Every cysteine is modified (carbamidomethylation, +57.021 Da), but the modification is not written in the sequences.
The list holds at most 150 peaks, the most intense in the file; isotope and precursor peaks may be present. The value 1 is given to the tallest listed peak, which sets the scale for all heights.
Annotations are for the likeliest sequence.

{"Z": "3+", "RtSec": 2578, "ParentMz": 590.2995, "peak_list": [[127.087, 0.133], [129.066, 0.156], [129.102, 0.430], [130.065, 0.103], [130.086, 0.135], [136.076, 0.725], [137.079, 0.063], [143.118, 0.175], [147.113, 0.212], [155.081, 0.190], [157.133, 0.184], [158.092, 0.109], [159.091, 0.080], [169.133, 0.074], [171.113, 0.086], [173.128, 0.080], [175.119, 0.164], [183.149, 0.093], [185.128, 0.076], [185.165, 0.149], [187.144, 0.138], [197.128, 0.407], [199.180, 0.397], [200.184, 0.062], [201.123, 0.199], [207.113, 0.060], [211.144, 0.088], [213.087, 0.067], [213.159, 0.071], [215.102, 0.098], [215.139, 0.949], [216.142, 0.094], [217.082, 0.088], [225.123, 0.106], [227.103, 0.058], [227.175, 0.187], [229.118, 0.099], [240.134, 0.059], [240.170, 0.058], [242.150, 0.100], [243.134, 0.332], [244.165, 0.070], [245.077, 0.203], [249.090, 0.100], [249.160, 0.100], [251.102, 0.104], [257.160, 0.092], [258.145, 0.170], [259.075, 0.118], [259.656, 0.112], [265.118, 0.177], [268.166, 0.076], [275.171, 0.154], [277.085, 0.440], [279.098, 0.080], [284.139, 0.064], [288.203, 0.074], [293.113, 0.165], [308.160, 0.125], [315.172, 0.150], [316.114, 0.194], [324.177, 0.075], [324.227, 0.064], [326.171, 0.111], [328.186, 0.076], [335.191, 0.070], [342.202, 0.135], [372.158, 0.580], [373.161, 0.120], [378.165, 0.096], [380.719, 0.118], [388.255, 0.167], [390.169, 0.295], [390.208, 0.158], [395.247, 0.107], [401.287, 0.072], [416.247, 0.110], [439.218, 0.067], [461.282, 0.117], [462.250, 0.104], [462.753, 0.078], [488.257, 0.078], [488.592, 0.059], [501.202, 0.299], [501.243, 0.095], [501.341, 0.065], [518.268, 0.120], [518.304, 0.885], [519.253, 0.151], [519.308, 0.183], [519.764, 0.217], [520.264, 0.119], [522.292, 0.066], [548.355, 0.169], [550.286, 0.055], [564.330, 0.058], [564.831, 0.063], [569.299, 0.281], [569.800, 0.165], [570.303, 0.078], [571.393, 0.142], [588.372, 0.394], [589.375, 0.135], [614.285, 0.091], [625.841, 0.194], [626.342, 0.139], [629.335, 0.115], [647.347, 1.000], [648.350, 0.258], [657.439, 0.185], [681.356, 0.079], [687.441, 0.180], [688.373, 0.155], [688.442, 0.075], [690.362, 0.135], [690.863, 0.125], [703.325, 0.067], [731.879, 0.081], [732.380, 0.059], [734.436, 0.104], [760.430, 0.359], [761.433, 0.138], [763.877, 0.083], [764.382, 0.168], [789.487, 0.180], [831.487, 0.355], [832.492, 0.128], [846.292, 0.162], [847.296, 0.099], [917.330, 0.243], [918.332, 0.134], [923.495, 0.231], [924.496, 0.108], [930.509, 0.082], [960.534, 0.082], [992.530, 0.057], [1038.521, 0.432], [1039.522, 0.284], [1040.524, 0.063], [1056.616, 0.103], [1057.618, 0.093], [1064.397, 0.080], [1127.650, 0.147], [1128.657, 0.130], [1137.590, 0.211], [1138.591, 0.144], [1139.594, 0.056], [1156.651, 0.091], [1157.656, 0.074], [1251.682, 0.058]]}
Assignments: y1 (147.11); y4 (461.28); y5 (518.30); y5++ (259.66); y6 (647.35); y6++ (324.18); y7 (760.43); y7++ (380.72); y8 (923.50); y8++ (462.25); y9 (1038.52); y9++ (519.76); y10 (1137.59); y10++ (569.30); y11++ (625.84); y12++ (690.36); y13++ (763.88); b2 (243.13); b3 (390.17); y1-H2O (129.10); y1-NH3 (130.09); y6-H2O (629.34); y6-H2O++ (315.17); y12-H2O++ (681.36); y13-CH4SO++ (731.88); b2-H2O (225.12); b3-CH4SO (326.17); b3-H2O (372.16); b4-H2O (501.20); b5-H2O (614.29); a2 (215.14); LV-CO internal (185.17); LV internal (213.16); VD internal (215.10); M[+15.9949]E-CO internal (249.09); DY-CO internal (251.10); M[+15.9949]E-H2O internal (259.08); M[+15.9949]E internal (277.09); DY internal (279.10); LVD internal (328.19); ELV internal (342.20); VDY internal (378.17); imm(Y) (136.08); imm(Y) M+1 (137.08); a2 M+1 (216.14); b3-H2O M+1 (373.16); y8++ M+1 (462.75); y5 M+1 (519.31); y9++ M+1 (520.26); y10++ M+1 (569.80); y10++ M+2 (570.30); y11++ M+1 (626.34); y6 M+1 (648.35); y12++ M+1 (690.86); y13-CH4SO++ M+1 (732.38); y7 M+1 (761.43); y8 M+1 (924.50); y9 M+1 (1039.52); y9 M+2 (1040.52); y10 M+1 (1138.59); y10 M+2 (1139.59)
Ranked matches:
1) EIM[+15.9949]ELVDYLEGGTRK - secure
Mods: oxidation on M3 | Chemical formula: C76H125N19O27S | Mass error: +3.0 ppm | Bonds covered: 11 of 14 | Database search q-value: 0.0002 | Protein: Uncharacterized protein (Cthe_1101, A3DEF4) | Location: 145-159 | Order not shown by the fragments: E1-I2, G12-R14

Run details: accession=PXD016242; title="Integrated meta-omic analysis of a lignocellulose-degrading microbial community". Sample conditions: organism: SEM1b microbial consortium (Ruminiclostridium thermocellum, Coprothermobacter proteolyticus, Methanothermobacter thermautotrophicus and others); material: cells from culture; medium: spruce cellulose medium; time: 23 h. enzyme=trypsin. Fragmentation was carried out by HCD, with Q Exactive as the instrument.